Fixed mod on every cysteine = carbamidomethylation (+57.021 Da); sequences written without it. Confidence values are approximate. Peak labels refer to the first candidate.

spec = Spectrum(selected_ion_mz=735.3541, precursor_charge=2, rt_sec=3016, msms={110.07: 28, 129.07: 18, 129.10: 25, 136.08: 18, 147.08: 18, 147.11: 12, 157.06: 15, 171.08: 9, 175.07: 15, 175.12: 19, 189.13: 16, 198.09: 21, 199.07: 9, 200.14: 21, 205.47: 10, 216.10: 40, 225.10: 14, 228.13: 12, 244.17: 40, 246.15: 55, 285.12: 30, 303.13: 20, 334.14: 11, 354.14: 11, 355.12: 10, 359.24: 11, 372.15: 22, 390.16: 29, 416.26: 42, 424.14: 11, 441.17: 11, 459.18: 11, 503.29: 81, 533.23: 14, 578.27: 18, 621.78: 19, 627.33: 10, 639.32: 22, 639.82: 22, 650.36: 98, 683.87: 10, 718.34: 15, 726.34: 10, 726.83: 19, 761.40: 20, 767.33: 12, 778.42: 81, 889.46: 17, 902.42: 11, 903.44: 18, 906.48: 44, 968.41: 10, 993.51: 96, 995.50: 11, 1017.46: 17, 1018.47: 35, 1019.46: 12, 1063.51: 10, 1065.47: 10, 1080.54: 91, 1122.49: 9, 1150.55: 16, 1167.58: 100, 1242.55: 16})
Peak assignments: 147.08 is a2, 157.06 is b2-H2O, 175.07 is b2, 189.13 is y1, 198.09 is int SQ-H2O, 216.10 is int SQ, 228.13 is int GIG, 246.15 is y2, 285.12 is b3-H2O, 303.13 is b3, 359.24 is y3, 372.15 is b4-H2O, 390.16 is b4, 416.26 is y4, 459.18 is b5-H2O, 503.29 is y5, 639.32 is y12-H2O²⁺, 639.82 is y12-H2O²⁺ 13C, 650.36 is y6, 726.34 is prec-H2O²⁺, 726.83 is prec-NH3²⁺, 761.40 is y7-NH3, 778.42 is y7, 889.46 is y8-NH3, 906.48 is y8, 993.51 is y9, 1080.54 is y10, 1150.55 is y11-NH3, 1167.58 is y11
Top candidate: SSQSSSQQFSGIGR(+14.02)
Chance of being right: 0.90
Modified residues: methylation on R14 | Calculated monoisotopic mass: 1468.6906 Da | Precursor mass error: +2.0 ppm | Backbone bonds with an ion: 12 of 13 | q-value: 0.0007 | Organism: Homo sapiens | Measured neutral mass: 1468.694 Da

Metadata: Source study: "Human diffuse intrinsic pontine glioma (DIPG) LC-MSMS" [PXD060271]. Sample source (organism): Homo sapiens. The study examines how H3.3K27M oncohistones drive CREB5/ID1 expression to sustain stem-like states in diffuse intrinsic pontine glioma (DIPG) cells, and how CREB5 works with the chromatin remodeler BRG1. This dataset is an anti-Flag immunoprecipitation mass spectrometry experiment in DIPG cells, comparing a Flag-tagged bait with an empty vector control. Conditions of this sample: material: cells; extract: anti-Flag immunoprecipitation. Enzyme used for proteolysis: trypsin. The instrument in this experiment was Q Exactive HF; ions were fragmented by HCD.